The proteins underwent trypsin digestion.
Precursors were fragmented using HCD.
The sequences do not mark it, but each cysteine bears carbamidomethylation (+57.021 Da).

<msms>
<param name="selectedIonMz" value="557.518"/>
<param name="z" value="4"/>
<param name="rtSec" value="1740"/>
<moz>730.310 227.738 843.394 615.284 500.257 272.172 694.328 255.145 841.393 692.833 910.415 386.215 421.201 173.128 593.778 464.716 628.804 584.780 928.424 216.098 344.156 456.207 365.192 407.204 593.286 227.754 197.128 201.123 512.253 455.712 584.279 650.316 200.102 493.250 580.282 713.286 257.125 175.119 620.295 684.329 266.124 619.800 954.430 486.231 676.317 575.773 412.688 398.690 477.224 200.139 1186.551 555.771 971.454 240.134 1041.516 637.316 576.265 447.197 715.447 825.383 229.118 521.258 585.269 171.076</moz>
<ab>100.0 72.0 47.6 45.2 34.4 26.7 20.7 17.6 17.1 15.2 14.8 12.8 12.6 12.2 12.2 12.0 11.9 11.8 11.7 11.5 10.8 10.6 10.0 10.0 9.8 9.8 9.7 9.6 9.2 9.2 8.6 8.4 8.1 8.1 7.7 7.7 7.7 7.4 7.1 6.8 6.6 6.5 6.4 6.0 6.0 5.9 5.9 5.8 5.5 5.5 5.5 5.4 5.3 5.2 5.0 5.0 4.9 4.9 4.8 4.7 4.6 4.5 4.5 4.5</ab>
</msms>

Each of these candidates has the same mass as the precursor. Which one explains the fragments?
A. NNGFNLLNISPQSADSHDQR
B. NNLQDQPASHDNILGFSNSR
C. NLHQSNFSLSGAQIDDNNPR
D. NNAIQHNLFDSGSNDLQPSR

Chosen: C (NLHQSNFSLSGAQIDDNNPR).

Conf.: confident, 99%
Explained peaks: 175.119 is y1 +R, 272.172 is y2 +P, 386.215 is y3 +N, 500.257 is y4 +N, 615.284 is y5 +D, 730.310 is y6 +D, 843.394 is y7 +I, 971.454 is y8 +Q, 486.231 is y8^2, 1186.551 is y11 +SGA, 593.778 is y11^2, 650.316 is y12^2 +L, 365.192 is b3 +NLH, 493.250 is b4 +Q, 580.282 is b5 +S, 694.328 is b6 +N, 841.393 is b7 +F, 421.201 is b7^2, 928.424 is b8 +S, 464.716 is b8^2, 1041.516 is b9 +L, 521.258 is b9^2, 593.286 is b11^2 +SG, 628.804 is b12^2 +A, 692.833 is b13^2 +Q, 255.145 is y2-17, 713.286 is y6-17, 825.383 is y7-18, 954.430 is y8-17, 477.224 is y8-18^2, 676.317 is b6-18, 412.688 is b7-17^2, 910.415 is b8-18, 455.712 is b8-18^2, 456.207 is b8-17^2, 512.253 is b9-18^2, 555.771 is b10-18^2, 584.279 is b11-18^2, 619.800 is b12-18^2, 620.295 is b12-17^2, 200.139 is a2, 173.128 is SL-28 internal, 200.102 is AQ internal, 201.123 is SL internal, 216.098 is QS internal, 229.118 is ID internal, 257.125 is GAQ internal, 266.124 is HQ internal, 344.156 is SGAQ internal, 584.780 is b11-18^2 M+1